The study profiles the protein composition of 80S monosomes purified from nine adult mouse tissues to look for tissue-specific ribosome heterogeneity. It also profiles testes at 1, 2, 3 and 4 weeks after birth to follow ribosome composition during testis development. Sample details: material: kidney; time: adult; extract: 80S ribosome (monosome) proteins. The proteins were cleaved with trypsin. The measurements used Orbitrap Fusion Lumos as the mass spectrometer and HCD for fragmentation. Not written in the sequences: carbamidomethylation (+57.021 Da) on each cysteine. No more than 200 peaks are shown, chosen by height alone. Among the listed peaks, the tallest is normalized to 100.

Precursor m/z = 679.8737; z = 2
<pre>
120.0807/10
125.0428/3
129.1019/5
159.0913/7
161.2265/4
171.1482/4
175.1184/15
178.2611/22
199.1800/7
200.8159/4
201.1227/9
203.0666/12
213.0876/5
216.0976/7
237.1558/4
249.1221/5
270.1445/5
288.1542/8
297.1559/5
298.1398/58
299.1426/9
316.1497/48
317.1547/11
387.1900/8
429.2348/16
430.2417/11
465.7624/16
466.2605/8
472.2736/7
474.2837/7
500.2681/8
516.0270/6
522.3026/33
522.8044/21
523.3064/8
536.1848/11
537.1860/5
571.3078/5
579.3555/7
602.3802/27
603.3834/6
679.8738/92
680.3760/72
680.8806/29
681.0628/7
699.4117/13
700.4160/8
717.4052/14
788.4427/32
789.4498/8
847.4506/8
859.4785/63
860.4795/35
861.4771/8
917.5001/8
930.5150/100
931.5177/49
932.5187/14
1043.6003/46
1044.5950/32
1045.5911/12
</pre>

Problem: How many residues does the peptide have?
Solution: 12 residues long.

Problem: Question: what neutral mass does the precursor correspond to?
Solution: 1357.733 Da, from (m/z − 1.00728) × 2.

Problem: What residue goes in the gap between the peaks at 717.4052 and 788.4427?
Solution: With a residue mass of 71.0371, alanine (A) matches the gap of 71.0375.

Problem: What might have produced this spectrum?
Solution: DSILAAADKWLR
Estimated probability: 0.99

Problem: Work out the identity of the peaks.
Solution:
175.1184 y1
474.2837 y3
602.3802 y4
717.4052 y5
788.4427 y6
859.4785 y7
930.5150 y8
465.7624 y8^2+
1043.6003 y9
522.3026 y9^2+
203.0666 b2
316.1497 b3
429.2348 b4
500.2681 b5
571.3078 b6
298.1398 b3-H2O
288.1542 a3
472.2736 a5
679.8738 precursor^2+
201.1227 int. SI
159.0913 imm W
299.1426 b3-H2O isotope
317.1547 b3 isotope
466.2605 y8^2+ isotope
522.8044 y9^2+ isotope
523.3064 y9^2+ 2nd isotope
603.3834 y4 isotope
680.3760 precursor^2+ isotope
680.8806 precursor^2+ 2nd isotope
789.4498 y6 isotope
860.4795 y7 isotope
861.4771 y7 2nd isotope
931.5177 y8 isotope
932.5187 y8 2nd isotope
1044.5950 y9 isotope
1045.5911 y9 2nd isotope